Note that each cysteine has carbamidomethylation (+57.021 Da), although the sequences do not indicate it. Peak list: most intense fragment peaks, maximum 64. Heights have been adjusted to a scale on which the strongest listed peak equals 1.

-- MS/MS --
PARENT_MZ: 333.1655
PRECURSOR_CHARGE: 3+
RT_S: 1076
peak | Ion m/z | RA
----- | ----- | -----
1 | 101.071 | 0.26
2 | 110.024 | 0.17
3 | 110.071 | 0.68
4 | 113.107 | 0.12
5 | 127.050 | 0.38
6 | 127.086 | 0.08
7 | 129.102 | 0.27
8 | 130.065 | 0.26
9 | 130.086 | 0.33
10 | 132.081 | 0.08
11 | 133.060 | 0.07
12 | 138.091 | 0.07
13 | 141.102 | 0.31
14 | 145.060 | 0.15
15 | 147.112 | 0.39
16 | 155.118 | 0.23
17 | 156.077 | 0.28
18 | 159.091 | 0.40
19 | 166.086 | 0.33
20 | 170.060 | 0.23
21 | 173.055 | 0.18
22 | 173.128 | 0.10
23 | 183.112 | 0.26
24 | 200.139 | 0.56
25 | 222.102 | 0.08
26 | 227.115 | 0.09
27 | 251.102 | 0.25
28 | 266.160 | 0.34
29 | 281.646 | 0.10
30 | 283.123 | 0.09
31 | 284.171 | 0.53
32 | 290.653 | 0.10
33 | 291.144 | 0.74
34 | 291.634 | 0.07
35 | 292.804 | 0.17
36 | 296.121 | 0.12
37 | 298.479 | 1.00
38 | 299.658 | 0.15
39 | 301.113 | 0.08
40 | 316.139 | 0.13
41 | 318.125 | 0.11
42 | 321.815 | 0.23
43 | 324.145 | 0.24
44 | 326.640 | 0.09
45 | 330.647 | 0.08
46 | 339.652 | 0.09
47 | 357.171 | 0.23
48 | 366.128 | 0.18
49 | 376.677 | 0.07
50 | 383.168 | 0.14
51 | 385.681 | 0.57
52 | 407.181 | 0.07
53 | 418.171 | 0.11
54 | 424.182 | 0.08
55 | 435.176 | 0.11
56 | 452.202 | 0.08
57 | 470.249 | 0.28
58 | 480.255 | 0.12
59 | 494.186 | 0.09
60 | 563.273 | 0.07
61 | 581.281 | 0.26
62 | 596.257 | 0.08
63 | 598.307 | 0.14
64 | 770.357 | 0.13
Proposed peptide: NLGDQWHK
Posterior probability: 90%
Other contenders: INDGQWHK, 5%
PTMs: none
Calculated mass: 996.4777 Da
Precursor mass error: -3.1 ppm
Cleavages seen: 6 of 7
Precursor neutral mass: 996.475 Da
Peaks accounted for (top candidate):
- y4-17^2, 291.144
- immonium H, 110.071
- y6^2, 385.681
- a2, 200.139
- y2, 284.171
- immonium W, 159.091
- y1, 147.112
- y2-18, 266.160
- y1-17, 130.086
- y3, 470.249
- y1-18, 129.102
- immonium Q, 101.071
- y4-17, 581.281
- y5^2, 357.171
- y4^2, 299.658
- y4, 598.307
- y6, 770.357
- y3-17^2, 227.115
- internal GDQ, 301.113
- internal QWH, 452.202
- y6-18^2, 376.677

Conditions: This one is from Homo sapiens. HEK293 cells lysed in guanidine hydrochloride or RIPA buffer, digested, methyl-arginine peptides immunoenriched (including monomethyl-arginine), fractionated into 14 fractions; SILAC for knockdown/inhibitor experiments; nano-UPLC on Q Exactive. Experimental condition: strain: HEK293; material: cells; extract: total proteome; method: SILAC labelling; fraction: 04. The enzyme used for digestion was trypsin. How were the ions fragmented? By HCD.